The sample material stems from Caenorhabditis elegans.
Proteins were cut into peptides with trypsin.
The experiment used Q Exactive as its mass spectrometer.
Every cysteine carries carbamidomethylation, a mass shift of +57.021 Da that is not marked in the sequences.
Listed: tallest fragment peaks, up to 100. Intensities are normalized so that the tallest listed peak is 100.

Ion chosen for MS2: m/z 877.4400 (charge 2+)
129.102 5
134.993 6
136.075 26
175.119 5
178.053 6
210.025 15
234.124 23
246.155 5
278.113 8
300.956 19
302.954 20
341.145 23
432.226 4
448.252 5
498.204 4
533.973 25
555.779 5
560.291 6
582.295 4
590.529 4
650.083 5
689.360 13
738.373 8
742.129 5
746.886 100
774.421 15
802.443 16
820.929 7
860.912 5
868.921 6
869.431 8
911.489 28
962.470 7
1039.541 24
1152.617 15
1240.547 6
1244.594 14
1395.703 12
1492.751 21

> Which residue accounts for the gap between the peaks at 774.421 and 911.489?
The observed gap, 137.068, agrees with the residue mass of histidine (H), 137.059.

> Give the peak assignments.
m/z 746.886: y12^2
m/z 911.489: y7
m/z 1039.541: y8
m/z 234.124: a2
m/z 341.145: internal-PNE
m/z 1492.751: y12
m/z 774.421: y6
m/z 1152.617: y9
m/z 689.360: y11-18^2
m/z 1395.703: y11
m/z 738.373: y12-17^2
m/z 868.921: prec-17^2
m/z 560.291: y4
m/z 246.155: y2
m/z 175.119: y1

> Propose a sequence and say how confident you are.
NFPNEIQHTIQWAR
Probability: 99%

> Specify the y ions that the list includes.
y1, y2, y4, y6, y7, y8, y9, y11 and y12.

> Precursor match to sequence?
Calc. m/z 877.4421, error -2.4 ppm.

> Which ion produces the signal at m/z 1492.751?
The signal at m/z 1492.751 is annotated y12: the last 12 residues (PNEIQHTIQWAR), charge 1+.